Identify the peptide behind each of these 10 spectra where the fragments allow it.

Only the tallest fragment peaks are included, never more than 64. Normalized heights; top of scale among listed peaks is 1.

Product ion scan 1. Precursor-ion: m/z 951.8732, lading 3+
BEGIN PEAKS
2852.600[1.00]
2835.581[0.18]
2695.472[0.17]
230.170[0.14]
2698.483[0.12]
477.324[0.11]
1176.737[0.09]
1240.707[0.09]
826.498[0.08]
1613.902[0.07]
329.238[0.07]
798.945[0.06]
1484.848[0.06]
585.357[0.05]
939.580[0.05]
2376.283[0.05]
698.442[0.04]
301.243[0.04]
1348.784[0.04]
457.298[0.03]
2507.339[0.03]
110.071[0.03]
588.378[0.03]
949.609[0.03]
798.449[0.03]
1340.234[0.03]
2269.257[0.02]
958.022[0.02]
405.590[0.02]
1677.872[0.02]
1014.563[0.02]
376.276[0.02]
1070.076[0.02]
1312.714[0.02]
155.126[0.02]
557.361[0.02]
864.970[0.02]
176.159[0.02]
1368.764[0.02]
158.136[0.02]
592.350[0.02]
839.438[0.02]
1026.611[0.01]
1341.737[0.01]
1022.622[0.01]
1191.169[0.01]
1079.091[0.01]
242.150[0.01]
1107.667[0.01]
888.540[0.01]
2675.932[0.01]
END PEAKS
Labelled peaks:
- 376.276: y1+ +K(+229.16)
- 477.324: y2+ +T
- 592.350: y3+ +N(+0.98)
- 949.609: y4+ +K(+229.16)
- 1176.737: y6+ +NL
- 1348.784: y8+ +GD
- 1613.902: y10+ +QH
- 864.970: y11++ +D
- 958.022: y13++ +SV
- 1014.563: y14++ +I
- 2269.257: y16+ +LQ
- 329.238: b1+ +(+229.16)-V
- 457.298: b2+ +Q
- 585.357: b3+ +Q
- 698.442: b4+ +L
- 826.498: b5+ +Q
- 939.580: b6+ +I
- 1026.611: b7+ +S
- 1240.707: b9+ +VD
- 1368.764: b10+ +Q
- 1677.872: b13+ +HGD
- 839.438: b13++
- 798.449: y10-H2O++
- 798.945: y10-NH3++
- 1070.076: y15-NH3++
- 2507.339: y18-H2O+
- 1107.667: b8-H2O+
- 301.243: a1+
- 557.361: a3+
- 110.071: imm(H)
- 230.170: tag ion
Candidates, best first:
1) (+229.16)-VQQLQISVDQHGDNLK(+229.16)N(+0.98)TK(+229.16), very strong

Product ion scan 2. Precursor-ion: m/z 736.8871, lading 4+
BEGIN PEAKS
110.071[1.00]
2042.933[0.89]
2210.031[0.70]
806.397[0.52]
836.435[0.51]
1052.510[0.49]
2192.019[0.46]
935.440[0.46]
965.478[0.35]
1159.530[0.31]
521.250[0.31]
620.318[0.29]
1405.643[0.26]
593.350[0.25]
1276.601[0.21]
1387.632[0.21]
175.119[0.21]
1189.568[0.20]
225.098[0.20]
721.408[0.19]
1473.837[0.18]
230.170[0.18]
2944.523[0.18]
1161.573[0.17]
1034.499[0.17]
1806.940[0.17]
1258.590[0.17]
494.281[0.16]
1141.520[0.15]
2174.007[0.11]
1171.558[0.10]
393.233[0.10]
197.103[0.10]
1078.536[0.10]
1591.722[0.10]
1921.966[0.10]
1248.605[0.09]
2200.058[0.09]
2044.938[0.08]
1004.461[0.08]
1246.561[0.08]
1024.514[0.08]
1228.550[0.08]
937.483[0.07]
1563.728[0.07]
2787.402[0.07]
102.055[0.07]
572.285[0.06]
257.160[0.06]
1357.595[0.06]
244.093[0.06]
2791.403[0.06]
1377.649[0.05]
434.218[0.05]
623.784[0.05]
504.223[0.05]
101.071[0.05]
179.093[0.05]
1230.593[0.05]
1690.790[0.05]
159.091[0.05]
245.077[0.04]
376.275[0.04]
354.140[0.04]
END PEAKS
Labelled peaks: nothing assigned
Candidates, best first: no peptide assigned

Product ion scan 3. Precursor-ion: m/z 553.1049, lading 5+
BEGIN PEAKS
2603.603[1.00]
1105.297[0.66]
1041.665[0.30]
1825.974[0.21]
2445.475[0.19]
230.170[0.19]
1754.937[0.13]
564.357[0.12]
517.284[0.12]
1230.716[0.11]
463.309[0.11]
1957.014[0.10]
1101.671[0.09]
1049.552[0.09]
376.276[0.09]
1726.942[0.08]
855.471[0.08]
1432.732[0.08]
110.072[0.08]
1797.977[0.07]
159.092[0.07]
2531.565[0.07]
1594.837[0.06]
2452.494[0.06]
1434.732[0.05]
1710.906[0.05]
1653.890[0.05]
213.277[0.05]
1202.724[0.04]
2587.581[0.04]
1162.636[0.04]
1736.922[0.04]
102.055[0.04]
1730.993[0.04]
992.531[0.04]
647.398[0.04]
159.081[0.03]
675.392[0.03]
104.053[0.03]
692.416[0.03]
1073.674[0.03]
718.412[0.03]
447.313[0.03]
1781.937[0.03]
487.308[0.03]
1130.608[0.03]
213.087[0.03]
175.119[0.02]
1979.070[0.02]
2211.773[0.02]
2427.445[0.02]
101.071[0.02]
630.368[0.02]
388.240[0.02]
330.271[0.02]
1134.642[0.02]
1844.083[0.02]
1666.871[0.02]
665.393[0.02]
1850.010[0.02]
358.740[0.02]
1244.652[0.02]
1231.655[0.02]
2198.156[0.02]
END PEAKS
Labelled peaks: nothing assigned
Candidates, best first: none found

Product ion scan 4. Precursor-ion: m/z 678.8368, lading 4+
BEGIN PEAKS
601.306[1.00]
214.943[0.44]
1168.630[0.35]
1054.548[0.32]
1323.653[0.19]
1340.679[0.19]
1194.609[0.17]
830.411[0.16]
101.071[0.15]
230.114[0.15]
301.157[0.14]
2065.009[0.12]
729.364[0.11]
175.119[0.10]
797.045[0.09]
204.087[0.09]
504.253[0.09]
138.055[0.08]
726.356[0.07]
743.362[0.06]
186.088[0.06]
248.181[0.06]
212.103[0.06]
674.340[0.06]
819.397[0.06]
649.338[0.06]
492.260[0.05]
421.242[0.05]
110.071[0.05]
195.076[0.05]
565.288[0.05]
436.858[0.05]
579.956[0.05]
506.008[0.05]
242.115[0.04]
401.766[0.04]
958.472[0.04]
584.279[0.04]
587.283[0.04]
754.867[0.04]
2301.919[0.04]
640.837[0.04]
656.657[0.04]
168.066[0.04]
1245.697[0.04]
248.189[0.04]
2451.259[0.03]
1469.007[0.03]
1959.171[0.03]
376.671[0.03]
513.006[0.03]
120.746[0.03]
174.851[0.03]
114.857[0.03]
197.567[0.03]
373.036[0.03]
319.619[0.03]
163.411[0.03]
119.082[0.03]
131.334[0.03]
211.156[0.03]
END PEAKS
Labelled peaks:
- 175.119: y1+ +R
- 504.253: y5+
- 601.306: y6+ +P
- 301.157: y6++
- 729.364: y7+ +Q
- 830.411: y8+ +T
- 958.472: y9+ +Q
- 492.260: b8++
- 1054.548: b9+ +A
- 584.279: y6-NH3+
- 726.356: b12-NH3++
- 754.867: b13-NH3++
- 674.340: p-H2O++++
- 186.088: int GGA
- 242.115: int PGS
- 101.071: imm(Q)
- 110.071: imm(H)
Candidates, best first:
1) (+229.16)-SQTVSHGGAREQ(+0.98)GQTQTQPGSGQR, weak
2) (+229.16)-SQTVSHGGAREQGQ(+0.98)TQTQPGSGQR, weak

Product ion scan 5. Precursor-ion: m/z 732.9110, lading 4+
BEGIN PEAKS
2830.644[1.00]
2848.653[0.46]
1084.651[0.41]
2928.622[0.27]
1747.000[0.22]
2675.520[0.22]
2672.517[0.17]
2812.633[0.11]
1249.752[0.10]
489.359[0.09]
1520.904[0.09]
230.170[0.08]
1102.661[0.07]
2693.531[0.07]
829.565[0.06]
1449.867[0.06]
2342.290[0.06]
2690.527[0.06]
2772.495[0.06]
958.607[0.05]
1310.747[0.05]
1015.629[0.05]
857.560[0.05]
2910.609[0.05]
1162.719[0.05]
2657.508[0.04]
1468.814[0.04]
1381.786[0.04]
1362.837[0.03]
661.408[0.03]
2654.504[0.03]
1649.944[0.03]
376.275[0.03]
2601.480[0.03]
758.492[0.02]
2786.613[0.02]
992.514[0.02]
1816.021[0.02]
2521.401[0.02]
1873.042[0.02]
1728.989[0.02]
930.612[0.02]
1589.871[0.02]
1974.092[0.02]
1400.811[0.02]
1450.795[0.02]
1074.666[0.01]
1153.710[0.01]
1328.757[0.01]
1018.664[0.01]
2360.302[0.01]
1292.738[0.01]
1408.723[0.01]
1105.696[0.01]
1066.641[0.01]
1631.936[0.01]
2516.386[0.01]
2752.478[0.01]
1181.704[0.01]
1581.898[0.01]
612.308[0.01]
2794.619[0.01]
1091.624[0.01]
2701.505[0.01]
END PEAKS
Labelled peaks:
- 376.275: y1+ +K(+229.16)
- 489.359: y2+ +L
- 661.408: y4+ +GD
- 1018.664: y5+ +K(+229.16)
- 1105.696: y6+ +S
- 1162.719: y7+ +G
- 1249.752: y8+ +S
- 1362.837: y9+ +I
- 1449.867: y10+ +S
- 1520.904: y11+ +A
- 1649.944: y12+ +E
- 1747.000: y13+ +P
- 758.492: b4+
- 857.560: b5+ +V
- 958.607: b6+ +T
- 1015.629: b7+ +G
- 1408.723: b10+ +S(+79.97)PE
- 1631.936: y12-H2O+
- 1728.989: y13-H2O+
- 1816.021: y14-H3PO4+
- 1873.042: y15-H3PO4+
- 1974.092: y16-H3PO4+
- 1084.651: b8-H3PO4+
- 1181.704: b9-H3PO4+
- 1310.747: b10-H3PO4+
- 1381.786: b11-H3PO4+
- 1468.814: b12-H3PO4+
- 1581.898: b13-H3PO4+
- 2342.290: b19-H3PO4+
- 829.565: a5+
- 930.612: a6+
- 2928.622: p+
- 230.170: tag ion
Candidates, best first:
1) (+229.16)-GK(+229.16)GGVTGS(+79.97)PEASISGSK(+229.16)GDLK(+229.16), very strong

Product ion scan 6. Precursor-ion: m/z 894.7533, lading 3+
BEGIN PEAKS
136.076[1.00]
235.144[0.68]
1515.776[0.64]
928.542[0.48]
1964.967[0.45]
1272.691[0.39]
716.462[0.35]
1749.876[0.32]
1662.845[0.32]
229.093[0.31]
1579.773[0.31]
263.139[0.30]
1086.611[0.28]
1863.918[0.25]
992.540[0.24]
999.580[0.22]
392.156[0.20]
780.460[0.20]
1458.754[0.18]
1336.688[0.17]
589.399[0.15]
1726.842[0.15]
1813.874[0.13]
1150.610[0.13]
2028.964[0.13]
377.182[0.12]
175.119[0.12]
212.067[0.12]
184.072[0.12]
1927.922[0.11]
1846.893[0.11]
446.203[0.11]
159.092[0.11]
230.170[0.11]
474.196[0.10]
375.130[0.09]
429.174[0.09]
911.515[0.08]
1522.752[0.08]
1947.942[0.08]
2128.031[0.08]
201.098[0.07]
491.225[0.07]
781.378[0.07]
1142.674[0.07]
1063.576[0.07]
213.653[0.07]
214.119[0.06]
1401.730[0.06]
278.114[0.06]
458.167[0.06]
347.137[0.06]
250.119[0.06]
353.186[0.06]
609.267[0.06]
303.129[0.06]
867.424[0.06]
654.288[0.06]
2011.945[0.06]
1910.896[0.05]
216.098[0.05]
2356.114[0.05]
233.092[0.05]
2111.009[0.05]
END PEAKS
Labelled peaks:
- 175.119: y1+ +R
- 780.460: y4+ +TM(+15.99)K(+229.16)
- 992.540: y6+ +PD
- 1063.576: y7+ +A
- 1150.610: y8+ +S
- 1336.688: y9+ +W
- 1522.752: y11+ +GE
- 1579.773: y12+ +G
- 1726.842: y13+ +F
- 1813.874: y14+ +S
- 1927.922: y15+ +N
- 2028.964: y16+ +T
- 263.139: b2+ +YV
- 377.182: b3+ +N
- 491.225: b4+ +N
- 654.288: b5+ +Y
- 716.462: y4-CH4SO+
- 928.542: y6-CH4SO+
- 999.580: y7-CH4SO+
- 1086.611: y8-CH4SO+
- 1272.691: y9-CH4SO+
- 1401.730: y10-CH4SO+
- 1458.754: y11-CH4SO+
- 1515.776: y12-CH4SO+
- 781.378: y12-H2O++
- 1662.845: y13-CH4SO+
- 1749.876: y14-CH4SO+
- 1863.918: y15-CH4SO+
- 1910.896: y15-NH3+
- 1964.967: y16-CH4SO+
- 2011.945: y16-NH3+
- 2128.031: y17-CH4SO+
- 2356.114: y19-CH4SO+
- 474.196: b4-NH3+
- 235.144: a2+
- 201.098: int NN-CO
- 214.119: int VN
- 216.098: int TN
- 229.093: int NN
- 250.119: int NY-CO
- 278.114: int NY
- 303.129: int TNS
- 392.156: int NNY
- 136.076: imm(Y)
- 159.092: imm(W)
- 230.170: tag ion
Candidates, best first:
1) YVNNYTNSFGGEWSAPDTM(+15.99)K(+229.16)R, very strong

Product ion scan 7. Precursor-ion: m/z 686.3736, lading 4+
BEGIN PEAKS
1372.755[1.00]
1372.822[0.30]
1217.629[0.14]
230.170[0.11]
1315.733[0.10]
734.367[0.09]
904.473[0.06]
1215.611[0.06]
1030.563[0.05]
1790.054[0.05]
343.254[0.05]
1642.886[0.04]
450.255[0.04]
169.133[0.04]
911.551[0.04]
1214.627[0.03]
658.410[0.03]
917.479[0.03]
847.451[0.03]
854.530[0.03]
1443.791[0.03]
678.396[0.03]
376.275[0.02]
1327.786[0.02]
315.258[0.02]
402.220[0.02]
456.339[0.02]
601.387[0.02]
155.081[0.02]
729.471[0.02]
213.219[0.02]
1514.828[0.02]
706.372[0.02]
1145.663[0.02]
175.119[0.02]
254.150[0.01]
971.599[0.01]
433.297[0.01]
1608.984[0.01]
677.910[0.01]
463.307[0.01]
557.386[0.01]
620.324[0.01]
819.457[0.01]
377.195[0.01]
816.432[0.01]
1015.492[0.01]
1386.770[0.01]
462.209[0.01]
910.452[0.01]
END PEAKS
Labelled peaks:
- 376.275: y1+ +K(+229.16)
- 433.297: y2+ +G
- 601.387: y4+ +PA
- 658.410: y5+ +G
- 854.530: y7+ +PV
- 911.551: y8+ +G
- 1145.663: y10+ +PH
- 1315.733: y12+ +P(+15.99)G
- 1386.770: y13+ +A
- 1443.791: y14+ +G
- 1514.828: y15+ +A
- 1642.886: y17+ +GA
- 450.255: b2+ +(+229.16)-GY
- 620.324: b4+ +P(+15.99)G
- 734.367: b5+ +N
- 847.451: b6+ +I
- 904.473: b7+ +G
- 706.372: a5+
- 819.457: a6+
- 254.150: int GPV
- 462.209: int P(+15.99)GPHG
- 230.170: tag ion
Candidates, best first:
1) (+229.16)-GYP(+15.99)GNIGPVGAAGAP(+15.99)GPHGPVGPAGK(+229.16), moderate

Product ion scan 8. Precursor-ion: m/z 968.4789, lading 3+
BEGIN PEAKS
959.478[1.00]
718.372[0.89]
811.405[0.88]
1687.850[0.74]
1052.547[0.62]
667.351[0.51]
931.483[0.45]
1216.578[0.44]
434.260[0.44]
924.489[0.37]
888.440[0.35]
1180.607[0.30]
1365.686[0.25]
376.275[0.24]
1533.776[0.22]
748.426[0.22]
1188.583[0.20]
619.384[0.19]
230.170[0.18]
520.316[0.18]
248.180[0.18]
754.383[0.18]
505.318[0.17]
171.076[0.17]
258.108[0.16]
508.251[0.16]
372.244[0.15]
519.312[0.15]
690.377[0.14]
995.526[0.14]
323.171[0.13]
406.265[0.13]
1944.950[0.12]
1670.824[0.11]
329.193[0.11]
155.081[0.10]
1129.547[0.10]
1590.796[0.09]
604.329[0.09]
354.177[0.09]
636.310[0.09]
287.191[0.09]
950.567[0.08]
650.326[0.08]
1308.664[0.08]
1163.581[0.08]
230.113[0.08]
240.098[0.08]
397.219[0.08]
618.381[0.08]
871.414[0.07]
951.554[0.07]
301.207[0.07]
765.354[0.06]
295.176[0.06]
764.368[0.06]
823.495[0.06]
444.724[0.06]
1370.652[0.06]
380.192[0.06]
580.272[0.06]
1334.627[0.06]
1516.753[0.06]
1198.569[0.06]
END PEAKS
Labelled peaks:
- 329.193: y3+ +GPR
- 667.351: y7+
- 754.383: y8+ +S
- 811.405: y9+ +G
- 924.489: y10+ +I
- 995.526: y11+ +A
- 1052.547: y12+ +G
- 1180.607: y13+ +Q
- 1308.664: y14+ +Q
- 1365.686: y15+ +G
- 1533.776: y17+ +PA
- 1590.796: y18+ +G
- 1687.850: y19+ +P
- 1944.950: y22+ +P(+15.99)GS
- 287.191: b1+ +(+229.16)-G
- 434.260: b2+ +F
- 604.329: b4+ +P(+15.99)G
- 718.372: b5+ +N
- 888.440: b7+ +P(+15.99)G
- 959.478: b8+ +A
- 1129.547: b10+ +P(+15.99)G
- 1216.578: b11+ +S
- 1370.652: b13+ +PG
- 650.326: y7-NH3+
- 1163.581: y13-NH3+
- 1516.753: y17-NH3+
- 1670.824: y19-NH3+
- 871.414: b7-NH3+
- 1198.569: b11-H2O+
- 406.265: a2+
- 519.312: a3+
- 690.377: a5+
- 931.483: a8+
- 1188.583: a11+
- 155.081: int PG
- 171.076: int P(+15.99)G
- 240.098: int P(+15.99)GS-H2O
- 258.108: int P(+15.99)GS
- 323.171: int PGPA
- 354.177: int PAGQ
- 380.192: int PGPAG
- 508.251: int PGPAGQ
- 230.170: tag ion
Candidates, best first:
1) (+229.16)-GFP(+15.99)GNP(+15.99)GAP(+15.99)GSPGPAGQQGAIGSP(+15.99)GPAGPR, moderate

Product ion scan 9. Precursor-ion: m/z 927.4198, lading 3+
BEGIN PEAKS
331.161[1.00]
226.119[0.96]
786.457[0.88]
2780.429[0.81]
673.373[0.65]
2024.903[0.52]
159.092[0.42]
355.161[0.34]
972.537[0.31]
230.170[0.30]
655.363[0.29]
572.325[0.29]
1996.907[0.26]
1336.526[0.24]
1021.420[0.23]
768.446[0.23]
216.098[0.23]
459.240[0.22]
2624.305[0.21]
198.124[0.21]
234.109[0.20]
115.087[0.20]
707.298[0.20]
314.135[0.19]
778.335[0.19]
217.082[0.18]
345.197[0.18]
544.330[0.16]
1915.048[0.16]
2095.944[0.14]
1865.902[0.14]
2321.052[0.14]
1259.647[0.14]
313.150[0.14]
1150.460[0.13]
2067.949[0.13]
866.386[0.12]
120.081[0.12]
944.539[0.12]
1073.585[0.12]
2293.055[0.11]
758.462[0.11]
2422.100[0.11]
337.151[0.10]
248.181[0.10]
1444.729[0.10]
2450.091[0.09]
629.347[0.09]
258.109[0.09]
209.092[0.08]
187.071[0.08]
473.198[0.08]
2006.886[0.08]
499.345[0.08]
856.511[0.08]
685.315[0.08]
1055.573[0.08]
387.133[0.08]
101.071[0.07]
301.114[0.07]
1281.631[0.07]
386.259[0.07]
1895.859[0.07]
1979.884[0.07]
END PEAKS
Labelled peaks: nothing assigned
Candidates, best first: no confident match

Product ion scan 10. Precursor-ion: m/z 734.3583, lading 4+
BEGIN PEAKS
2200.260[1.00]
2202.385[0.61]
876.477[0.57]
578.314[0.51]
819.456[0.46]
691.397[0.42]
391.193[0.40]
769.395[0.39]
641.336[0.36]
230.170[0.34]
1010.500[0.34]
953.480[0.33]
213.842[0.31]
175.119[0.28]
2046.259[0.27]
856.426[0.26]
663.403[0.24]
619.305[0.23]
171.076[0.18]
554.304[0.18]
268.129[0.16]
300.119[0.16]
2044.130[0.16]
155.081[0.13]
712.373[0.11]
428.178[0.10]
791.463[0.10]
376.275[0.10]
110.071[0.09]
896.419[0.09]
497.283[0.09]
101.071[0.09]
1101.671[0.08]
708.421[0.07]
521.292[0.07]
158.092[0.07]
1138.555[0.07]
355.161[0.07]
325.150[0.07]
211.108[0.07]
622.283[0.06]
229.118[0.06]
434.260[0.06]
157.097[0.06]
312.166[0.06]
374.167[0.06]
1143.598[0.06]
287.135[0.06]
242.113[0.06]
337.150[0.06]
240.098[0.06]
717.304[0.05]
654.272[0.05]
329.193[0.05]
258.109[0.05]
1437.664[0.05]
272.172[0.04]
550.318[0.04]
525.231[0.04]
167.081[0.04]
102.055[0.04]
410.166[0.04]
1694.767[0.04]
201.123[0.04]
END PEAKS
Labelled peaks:
- 175.119: y1+ +R
- 272.172: y2+ +P
- 329.193: y3+ +G
- 497.283: y5+ +PA
- 554.304: y6+ +G
- 641.336: y7+ +S
- 712.373: y8+ +A
- 769.395: y9+ +G
- 856.426: y10+ +S
- 953.480: y11+ +P
- 1010.500: y12+ +G
- 1138.555: y13+ +Q
- 1437.664: y16+ +P(+15.99)GE
- 1694.767: y19+ +P(+15.99)GS
- 896.419: y20++ +P
- 434.260: b2+ +(+229.16)-GF
- 521.292: b3+ +S
- 578.314: b4+ +G
- 691.397: b5+ +L
- 819.456: b6+ +Q
- 876.477: b7+ +G
- 1143.598: b10+ +PP(+15.99)G
- 158.092: y1-NH3+
- 312.166: y3-NH3+
- 550.318: a4+
- 663.403: a5+
- 791.463: a6+
- 155.081: int GP
- 171.076: int P(+15.99)G
- 211.108: int PP(+15.99)
- 240.098: int EQ-H2O
- 242.113: int GPS
- 258.109: int EQ
- 268.129: int GPP(+15.99)
- 300.119: int P(+15.99)GE
- 325.150: int GPP(+15.99)G
- 355.161: int PP(+15.99)GS
- 428.178: int P(+15.99)GEQ
- 525.231: int P(+15.99)GPP(+15.99)GS
- 101.071: imm(Q)
- 102.055: imm(E)
- 230.170: tag ion
Candidates, best first:
1) (+229.16)-GFSGLQGPP(+15.99)GPP(+15.99)GSP(+15.99)GEQGPSGASGPAGPR, moderate

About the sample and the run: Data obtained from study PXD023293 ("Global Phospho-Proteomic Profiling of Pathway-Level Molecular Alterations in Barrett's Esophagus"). Sample: Homo sapiens. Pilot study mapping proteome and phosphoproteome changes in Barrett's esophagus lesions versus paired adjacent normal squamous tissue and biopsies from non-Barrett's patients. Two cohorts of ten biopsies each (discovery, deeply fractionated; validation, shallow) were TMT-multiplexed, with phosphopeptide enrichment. The proteins had been digested by trypsin. Acquisition instrument: Q Exactive HF-X. Fragment peaks have been charge-reduced to 1+ wherever their charge could be determined.